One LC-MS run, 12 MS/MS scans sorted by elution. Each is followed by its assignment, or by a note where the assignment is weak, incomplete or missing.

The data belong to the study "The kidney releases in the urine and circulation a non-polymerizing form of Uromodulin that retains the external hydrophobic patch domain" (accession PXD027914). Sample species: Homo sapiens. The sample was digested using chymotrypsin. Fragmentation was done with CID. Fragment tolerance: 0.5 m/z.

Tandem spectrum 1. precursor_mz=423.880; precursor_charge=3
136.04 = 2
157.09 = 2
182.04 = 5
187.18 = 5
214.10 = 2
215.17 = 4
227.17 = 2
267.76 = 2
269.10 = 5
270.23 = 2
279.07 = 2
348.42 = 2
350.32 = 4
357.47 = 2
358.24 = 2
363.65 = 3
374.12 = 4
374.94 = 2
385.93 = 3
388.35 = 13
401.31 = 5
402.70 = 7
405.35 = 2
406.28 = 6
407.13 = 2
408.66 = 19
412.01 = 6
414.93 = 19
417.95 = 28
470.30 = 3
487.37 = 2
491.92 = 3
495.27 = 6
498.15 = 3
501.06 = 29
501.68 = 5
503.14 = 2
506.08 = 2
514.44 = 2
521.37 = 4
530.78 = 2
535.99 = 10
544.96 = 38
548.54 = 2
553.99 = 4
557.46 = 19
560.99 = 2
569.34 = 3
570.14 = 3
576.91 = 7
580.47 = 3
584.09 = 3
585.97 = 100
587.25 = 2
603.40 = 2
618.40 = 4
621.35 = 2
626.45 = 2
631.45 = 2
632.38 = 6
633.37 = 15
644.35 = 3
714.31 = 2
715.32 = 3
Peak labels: 157.09 [b2], 182.04 [y1], 269.10 [y2], 388.35 [b7^2+], 417.95 [p-H2O^3+], 495.27 [y4], 501.06 [y8^2+ or b9^2+], 535.99 [b10-H2O^2+], 544.96 [b10^2+], 557.46 [y9^2+], 585.97 [y10^2+], 632.38 [y5]
Possible identities:
* VGLPRDHPESY, probability 99%

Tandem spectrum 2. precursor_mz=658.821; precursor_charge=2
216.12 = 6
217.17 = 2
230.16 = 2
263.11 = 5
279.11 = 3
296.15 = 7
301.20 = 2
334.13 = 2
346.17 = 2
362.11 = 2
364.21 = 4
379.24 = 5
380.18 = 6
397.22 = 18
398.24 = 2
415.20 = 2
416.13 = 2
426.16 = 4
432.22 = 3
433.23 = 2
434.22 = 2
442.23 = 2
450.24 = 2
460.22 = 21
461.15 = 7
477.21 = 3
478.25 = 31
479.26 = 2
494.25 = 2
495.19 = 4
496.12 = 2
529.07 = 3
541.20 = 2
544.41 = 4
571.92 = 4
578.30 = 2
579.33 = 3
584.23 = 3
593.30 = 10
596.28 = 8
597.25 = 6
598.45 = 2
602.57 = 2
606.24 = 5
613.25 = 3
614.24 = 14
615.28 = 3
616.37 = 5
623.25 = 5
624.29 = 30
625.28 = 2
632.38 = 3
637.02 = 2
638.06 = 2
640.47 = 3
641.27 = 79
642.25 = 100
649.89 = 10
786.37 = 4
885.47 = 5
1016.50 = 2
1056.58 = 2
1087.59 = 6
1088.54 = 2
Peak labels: 230.16 [b2], 301.20 [b3], 380.18 [y3-H2O], 415.20 [b4-NH3], 432.22 [b4], 460.22 [b8^2+], 544.41 [y9^2+], 593.30 [b10^2+], 642.25 [b6-H2O], 649.89 [p-H2O^2+], 786.37 [y6], 885.47 [y7], 1016.50 [y8], 1056.58 [b9], 1087.59 [y9], 1088.54 [y9 iso1]
Possible identities:
* TQAMVEKMHEL, probability 99%

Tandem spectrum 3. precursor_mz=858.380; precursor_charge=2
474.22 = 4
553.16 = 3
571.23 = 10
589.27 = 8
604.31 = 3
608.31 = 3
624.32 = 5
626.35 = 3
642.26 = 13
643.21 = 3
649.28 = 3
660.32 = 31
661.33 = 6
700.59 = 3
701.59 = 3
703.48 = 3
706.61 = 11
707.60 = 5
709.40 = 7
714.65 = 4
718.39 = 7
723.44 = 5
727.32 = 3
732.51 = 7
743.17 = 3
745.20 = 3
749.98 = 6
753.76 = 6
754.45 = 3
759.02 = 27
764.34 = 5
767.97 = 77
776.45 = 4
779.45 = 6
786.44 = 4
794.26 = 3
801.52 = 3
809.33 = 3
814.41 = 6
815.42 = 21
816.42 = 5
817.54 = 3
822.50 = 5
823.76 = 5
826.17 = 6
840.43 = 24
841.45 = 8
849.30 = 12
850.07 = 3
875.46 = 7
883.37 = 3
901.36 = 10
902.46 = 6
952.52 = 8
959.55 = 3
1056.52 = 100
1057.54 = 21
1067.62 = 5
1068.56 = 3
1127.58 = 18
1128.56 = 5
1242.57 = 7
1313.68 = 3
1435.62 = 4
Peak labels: 474.22 [b5], 571.23 [b6-H2O], 589.27 [b6], 604.31 [y5], 642.26 [b7-H2O], 660.32 [b7], 661.33 [b7 iso1], 718.39 [y6], 759.02 [b16-H2O^2+], 767.97 [b16^2+], 779.45 [y15^2+], 814.41 [b9], 815.42 [y7], 816.42 [y7 iso1], 849.30 [p-H2O^2+], 883.37 [b10-H2O], 901.36 [b10], 959.55 [y9], 1056.52 [y10], 1057.54 [y10 iso1], 1127.58 [y11], 1128.56 [y11 iso1], 1242.57 [y12], 1313.68 [y13], 1435.62 [b15]
Possible identities:
* SAEDADAPGSPNSHVVY, probability 99%

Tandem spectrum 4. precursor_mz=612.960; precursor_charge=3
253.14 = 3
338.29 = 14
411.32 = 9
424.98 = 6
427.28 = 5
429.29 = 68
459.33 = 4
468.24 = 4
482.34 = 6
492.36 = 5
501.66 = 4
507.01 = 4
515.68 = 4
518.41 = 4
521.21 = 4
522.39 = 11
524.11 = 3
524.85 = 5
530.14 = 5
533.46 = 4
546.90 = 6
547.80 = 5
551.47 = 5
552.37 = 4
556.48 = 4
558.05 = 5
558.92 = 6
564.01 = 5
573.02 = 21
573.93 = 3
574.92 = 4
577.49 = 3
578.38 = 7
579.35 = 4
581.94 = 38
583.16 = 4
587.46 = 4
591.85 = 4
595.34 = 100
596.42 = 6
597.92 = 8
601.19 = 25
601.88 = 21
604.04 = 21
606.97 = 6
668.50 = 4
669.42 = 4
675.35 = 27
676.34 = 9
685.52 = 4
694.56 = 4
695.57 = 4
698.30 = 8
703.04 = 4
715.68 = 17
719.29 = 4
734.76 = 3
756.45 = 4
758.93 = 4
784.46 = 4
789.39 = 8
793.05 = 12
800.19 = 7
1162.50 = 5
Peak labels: 253.14 [b2], 338.29 [y6^2+], 468.24 [b8^2+], 521.21 [y4], 524.85 [b9^2+], 573.02 [b10-H2O^2+], 578.38 [y5], 581.94 [b10^2+], 675.35 [y6], 676.34 [y6 iso1], 694.56 [b13^2+], 719.29 [b6], 789.39 [y7], 793.05 [y14^2+], 1162.50 [b10]
Possible identities:
* DHTLDHESLNPGAQRF, probability 99%

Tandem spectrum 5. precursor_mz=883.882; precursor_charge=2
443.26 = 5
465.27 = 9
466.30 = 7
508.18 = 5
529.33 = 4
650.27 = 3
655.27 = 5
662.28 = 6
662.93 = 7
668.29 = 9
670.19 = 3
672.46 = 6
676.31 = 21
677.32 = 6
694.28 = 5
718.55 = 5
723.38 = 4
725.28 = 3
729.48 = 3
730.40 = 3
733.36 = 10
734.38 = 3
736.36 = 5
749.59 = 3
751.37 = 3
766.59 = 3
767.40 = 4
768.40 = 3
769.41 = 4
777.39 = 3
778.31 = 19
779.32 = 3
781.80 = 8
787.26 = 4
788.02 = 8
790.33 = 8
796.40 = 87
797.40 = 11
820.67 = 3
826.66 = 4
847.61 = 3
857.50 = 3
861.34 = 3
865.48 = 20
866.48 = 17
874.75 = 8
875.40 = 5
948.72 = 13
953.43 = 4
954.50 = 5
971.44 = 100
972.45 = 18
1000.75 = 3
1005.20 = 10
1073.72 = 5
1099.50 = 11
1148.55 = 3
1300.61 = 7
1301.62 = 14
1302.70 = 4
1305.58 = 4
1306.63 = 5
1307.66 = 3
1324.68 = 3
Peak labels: 650.27 [b6-H2O], 668.29 [b6], 725.28 [b7], 777.39 [y7], 778.31 [b8-H2O], 779.32 [b8-H2O iso1], 796.40 [b8], 797.40 [b8 iso1], 865.48 [a9], 953.43 [y9-H2O], 954.50 [y9-NH3], 971.44 [y9], 1099.50 [y11], 1148.55 [b12], 1305.58 [a14]
Possible identities:
* EAC(cam)HVAGAPPGTGQDNW, probability 90%

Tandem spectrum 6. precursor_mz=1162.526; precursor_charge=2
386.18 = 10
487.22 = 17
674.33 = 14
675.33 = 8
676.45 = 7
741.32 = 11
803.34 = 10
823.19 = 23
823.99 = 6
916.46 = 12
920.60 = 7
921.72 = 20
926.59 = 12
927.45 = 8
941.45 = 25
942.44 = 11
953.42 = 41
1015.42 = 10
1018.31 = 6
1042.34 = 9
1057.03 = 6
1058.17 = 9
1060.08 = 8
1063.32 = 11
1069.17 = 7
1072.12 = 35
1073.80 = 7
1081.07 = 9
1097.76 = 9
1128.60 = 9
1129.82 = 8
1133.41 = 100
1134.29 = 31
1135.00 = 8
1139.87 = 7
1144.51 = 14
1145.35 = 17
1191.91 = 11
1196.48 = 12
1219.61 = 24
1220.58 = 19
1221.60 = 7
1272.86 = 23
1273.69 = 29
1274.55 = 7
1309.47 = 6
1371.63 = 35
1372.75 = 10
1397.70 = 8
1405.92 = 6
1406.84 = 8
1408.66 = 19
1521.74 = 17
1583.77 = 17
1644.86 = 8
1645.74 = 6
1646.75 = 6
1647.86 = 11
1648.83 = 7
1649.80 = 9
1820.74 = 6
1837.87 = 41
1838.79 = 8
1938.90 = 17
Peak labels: 386.18 [b3], 487.22 [y4], 741.32 [b6], 803.34 [y8], 916.46 [y9], 921.72 [y18^2+], 953.42 [b8], 1015.42 [y10], 1072.12 [b21^2+], 1128.60 [y11], 1196.48 [b11], 1309.47 [b12], 1371.63 [y14], 1372.75 [y14 iso1], 1408.66 [b13], 1521.74 [b14], 1583.77 [y16], 1820.74 [b18-NH3], 1837.87 [b18], 1838.79 [b18 iso1], 1938.90 [y19]
Possible identities:
* NRDPEEPDGGELVLGGSDPAHY, probability 90%

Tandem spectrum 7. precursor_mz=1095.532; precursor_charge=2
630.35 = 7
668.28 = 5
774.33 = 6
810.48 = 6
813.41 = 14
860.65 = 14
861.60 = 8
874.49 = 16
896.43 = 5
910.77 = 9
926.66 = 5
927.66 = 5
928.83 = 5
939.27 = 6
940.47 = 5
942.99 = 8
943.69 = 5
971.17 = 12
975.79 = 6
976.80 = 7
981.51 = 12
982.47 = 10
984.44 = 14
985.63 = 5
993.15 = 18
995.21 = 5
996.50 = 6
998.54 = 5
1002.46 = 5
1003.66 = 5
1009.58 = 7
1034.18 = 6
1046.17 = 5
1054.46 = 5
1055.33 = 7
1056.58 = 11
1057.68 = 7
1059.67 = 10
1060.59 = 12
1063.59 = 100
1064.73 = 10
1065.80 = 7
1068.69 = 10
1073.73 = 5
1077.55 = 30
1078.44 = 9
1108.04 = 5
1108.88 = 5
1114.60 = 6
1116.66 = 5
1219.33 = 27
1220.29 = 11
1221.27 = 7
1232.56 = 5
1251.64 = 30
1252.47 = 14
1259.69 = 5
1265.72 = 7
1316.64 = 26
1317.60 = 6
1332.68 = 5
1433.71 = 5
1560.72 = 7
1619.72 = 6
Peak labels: 630.35 [y5], 774.33 [a8], 810.48 [y14^2+], 874.49 [y7], 910.77 [y16^2+], 942.99 [b18^2+], 984.44 [b10-H2O], 1002.46 [b10], 1009.58 [y18^2+], 1060.59 [y9], 1259.69 [y11], 1316.64 [b13], 1317.60 [b13 iso1], 1560.72 [b15], 1619.72 [y14]
Possible identities:
* GDVVTVAC(cam)EAKGEPM(ox)PKVTW, probability 99%

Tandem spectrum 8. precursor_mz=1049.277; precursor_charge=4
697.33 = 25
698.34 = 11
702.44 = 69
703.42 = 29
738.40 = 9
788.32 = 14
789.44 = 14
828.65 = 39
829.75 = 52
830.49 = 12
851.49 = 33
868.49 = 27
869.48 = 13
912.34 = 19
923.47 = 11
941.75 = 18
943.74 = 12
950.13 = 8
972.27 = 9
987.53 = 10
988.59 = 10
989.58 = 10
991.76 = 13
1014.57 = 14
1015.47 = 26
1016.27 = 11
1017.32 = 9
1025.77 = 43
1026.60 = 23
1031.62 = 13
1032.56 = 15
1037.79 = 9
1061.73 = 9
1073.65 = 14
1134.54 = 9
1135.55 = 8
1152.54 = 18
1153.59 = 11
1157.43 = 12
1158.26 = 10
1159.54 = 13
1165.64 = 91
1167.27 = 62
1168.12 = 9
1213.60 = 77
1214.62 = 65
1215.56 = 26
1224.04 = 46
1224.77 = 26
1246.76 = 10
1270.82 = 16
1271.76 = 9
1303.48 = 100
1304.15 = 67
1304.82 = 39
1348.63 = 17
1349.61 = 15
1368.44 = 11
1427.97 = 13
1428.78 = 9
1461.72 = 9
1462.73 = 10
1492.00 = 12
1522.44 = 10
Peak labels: 697.33 [b7], 698.34 [b7 iso1], 702.44 [y6], 703.42 [y6 iso1], 828.65 [y16^2+], 923.47 [b9], 987.53 [y9], 1025.77 [y20^2+], 1037.79 [b19^2+], 1134.54 [b11-H2O or y32^3+], 1152.54 [b11], 1153.59 [b11 iso1], 1213.60 [y11], 1214.62 [y11 iso1], 1224.04 [y35^3+], 1303.48 [y25^2+], 1348.63 [b13], 1349.61 [b13 iso1], 1428.78 [y13], 1461.72 [b14], 1462.73 [b14 iso1]
Possible identities:
* (pyro)-QAQSKGNPEQTPVLKPEEEAPAPEVGASKPEGIDSRPETL, probability 90%

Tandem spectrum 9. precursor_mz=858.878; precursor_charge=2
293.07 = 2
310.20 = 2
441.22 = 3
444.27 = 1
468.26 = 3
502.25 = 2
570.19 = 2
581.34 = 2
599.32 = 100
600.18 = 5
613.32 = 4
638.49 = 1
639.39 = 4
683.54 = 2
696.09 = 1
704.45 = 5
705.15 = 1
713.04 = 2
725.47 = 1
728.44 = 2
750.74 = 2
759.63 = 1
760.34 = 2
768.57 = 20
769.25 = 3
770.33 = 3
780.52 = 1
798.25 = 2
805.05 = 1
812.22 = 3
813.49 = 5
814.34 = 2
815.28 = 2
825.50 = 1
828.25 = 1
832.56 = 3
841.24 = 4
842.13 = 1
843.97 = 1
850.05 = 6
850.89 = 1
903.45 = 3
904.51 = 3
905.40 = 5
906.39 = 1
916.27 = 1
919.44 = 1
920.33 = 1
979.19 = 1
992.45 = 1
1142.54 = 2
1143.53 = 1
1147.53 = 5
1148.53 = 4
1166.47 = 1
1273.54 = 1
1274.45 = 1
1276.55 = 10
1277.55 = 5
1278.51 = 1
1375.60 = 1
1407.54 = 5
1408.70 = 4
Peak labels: 441.22 [y3], 768.57 [b13^2+], 832.56 [b7], 850.05 [p-H2O^2+], 1147.53 [b10], 1148.53 [b10 iso1], 1276.55 [b11], 1277.55 [b11 iso1], 1407.54 [b12], 1408.70 [b12 iso1]
Possible identities:
* DNLTMEKSDLEMQY, probability 99%

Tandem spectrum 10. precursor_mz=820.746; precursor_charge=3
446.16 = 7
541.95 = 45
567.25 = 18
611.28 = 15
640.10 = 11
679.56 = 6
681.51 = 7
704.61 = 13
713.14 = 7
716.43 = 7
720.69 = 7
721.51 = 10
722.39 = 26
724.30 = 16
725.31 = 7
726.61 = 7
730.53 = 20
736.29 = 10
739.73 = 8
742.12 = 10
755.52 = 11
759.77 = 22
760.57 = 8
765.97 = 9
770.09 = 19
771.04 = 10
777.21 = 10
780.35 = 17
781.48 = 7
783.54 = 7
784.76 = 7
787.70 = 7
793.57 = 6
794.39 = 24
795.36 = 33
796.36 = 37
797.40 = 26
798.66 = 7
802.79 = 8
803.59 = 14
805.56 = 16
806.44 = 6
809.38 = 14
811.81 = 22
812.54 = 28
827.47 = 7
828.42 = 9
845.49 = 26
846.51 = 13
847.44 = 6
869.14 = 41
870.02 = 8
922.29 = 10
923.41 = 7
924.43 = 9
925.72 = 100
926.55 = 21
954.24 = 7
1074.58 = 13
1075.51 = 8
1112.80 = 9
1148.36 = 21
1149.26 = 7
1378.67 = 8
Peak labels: 541.95 [b10^2+], 611.28 [y6], 640.10 [b12^2+], 704.61 [b13^2+], 724.30 [y7], 725.31 [y7 iso1], 765.97 [b22^3+ or y15-H2O^2+], 770.09 [b14^2+], 783.54 [b7], 869.14 [b16^2+], 922.29 [y9], 925.72 [b17^2+], 954.24 [b18^2+], 1112.80 [b21^2+], 1148.36 [b22^2+], 1378.67 [y13]
Possible identities:
* AREQARAEGIPVEMVVIGDDSAF, probability 90%

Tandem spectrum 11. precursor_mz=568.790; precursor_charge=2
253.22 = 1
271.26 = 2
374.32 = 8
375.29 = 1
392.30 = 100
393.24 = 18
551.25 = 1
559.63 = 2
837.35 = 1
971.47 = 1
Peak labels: 392.30 [y3-NH3], 393.24 [y3-NH3 iso1], 559.63 [p-H2O^2+], 971.47 [b10]
Possible identities:
* SIVSGNGLGWF, probability 60%

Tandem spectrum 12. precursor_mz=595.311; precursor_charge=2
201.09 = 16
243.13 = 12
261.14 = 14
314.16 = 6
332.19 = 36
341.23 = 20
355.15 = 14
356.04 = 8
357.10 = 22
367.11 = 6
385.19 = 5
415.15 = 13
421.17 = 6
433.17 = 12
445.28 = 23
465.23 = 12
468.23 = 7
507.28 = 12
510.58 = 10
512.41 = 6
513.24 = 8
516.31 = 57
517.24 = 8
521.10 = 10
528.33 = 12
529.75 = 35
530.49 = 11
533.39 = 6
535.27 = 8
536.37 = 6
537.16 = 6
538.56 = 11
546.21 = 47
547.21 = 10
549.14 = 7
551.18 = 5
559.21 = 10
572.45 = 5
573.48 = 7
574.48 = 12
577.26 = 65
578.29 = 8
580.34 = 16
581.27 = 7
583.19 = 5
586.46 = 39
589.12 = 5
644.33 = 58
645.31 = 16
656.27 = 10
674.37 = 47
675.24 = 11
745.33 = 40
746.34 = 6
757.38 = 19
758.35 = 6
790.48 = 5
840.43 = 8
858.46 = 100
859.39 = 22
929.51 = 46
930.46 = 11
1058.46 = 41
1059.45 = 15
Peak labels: 243.13 [y2-H2O], 261.14 [y2], 314.16 [y3-H2O], 332.19 [y3], 415.15 [b4-H2O], 433.17 [b4], 445.28 [y4], 516.31 [y5], 517.24 [y5 iso1], 528.33 [b5-H2O], 546.21 [b5], 547.21 [b5 iso1], 586.46 [p-H2O^2+], 644.33 [y6], 645.31 [y6 iso1], 656.27 [b6-H2O], 674.37 [b6], 675.24 [b6 iso1], 745.33 [b7], 746.34 [b7 iso1], 757.38 [y7], 758.35 [y7 iso1], 840.43 [b8-H2O], 858.46 [b8], 859.39 [b8 iso1], 929.51 [b9], 930.46 [b9 iso1], 1058.46 [y10 or b10]
Possible identities:
* MDSVIQALAEL, probability 95%